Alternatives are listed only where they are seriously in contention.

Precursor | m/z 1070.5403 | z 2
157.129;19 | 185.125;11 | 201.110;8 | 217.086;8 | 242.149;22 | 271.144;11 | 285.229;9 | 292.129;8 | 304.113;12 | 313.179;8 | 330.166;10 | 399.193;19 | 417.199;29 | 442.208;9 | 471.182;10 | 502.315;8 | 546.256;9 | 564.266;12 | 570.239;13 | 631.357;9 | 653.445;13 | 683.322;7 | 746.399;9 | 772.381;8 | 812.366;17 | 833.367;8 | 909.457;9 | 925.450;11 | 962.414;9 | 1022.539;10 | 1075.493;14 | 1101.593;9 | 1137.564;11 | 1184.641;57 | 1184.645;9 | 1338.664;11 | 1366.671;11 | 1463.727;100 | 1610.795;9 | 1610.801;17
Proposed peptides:
* ISSELFPTQDLYDELIEK, 99%
Theoretical neutral mass: 2139.0623 Da
Error: +1.7 ppm
Share of listed intensity explained: 35%
Cleavages seen: 8 of 17
Measured neutral mass: 2139.066 Da
Termini: one end was not made by the enzyme
Order not fixed by the main ion series: I1-E4, T8-Q9, D13-K18
Fragment ions:
m/z 1463.727: y12
m/z 417.199: b4
m/z 304.113: internal SSE
m/z 1137.564: y9
m/z 1366.671: y11
m/z 330.166: internal SEL
m/z 1022.539: y8
m/z 1610.795: y13
m/z 746.399: y6
m/z 909.457: y7

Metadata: Digested with trypsin.